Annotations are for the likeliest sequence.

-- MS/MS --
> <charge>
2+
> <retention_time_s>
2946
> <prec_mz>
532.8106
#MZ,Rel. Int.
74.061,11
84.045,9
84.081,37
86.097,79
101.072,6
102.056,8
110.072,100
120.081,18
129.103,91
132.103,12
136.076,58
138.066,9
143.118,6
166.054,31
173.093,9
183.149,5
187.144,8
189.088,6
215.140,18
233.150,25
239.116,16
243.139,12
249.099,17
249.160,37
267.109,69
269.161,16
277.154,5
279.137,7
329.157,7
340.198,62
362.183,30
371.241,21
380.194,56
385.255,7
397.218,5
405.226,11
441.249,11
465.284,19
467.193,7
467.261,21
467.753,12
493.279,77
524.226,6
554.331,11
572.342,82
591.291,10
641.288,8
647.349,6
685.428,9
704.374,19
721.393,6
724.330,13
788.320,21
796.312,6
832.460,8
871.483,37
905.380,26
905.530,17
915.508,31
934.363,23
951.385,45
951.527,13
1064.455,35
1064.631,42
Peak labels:
132.103	y1 +I
233.150	y2 +T
572.342	y6
685.428	y7 +I
267.109	b2 +HE
380.194	b3 +L
493.279	b4 +I
647.349	b6 +PG
704.374	b7 +G
467.261	b9^2+ +KT
215.140	y2-18
554.331	y6-18
249.099	b2-18
362.183	b3-18
915.508	b9-18
239.116	a2
465.284	a4
340.198	int PGGK
441.249	int PGGKT
74.061	imm(T)
84.045	imm(E-18)
84.081	imm(K-17)
86.097	imm(L/I)
102.056	imm(E)
110.072	imm(H)
Candidates, best first:
* HELIPGGKTI, probability 0.99
Mods: none
Molecular formula: C48H81N13O14
Calculated monoisotopic mass: 1063.6026 Da
Error: +3.8 ppm
Explained intensity: 54%
Source protein: Ubiquitin-protein ligase E3B (UBE3B, Q7Z3V4)
Residues: 860-869
Measured neutral mass: 1063.607 Da
Order not shown by the fragments: H1-E2, P5-G6

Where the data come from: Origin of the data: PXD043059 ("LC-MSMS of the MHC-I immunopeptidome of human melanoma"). The sample is from Homo sapiens. Experimental condition: extract: MHC class I immunoprecipitated peptides. These are peptides measured without any protease digest. MS/MS acquired on orbitrap.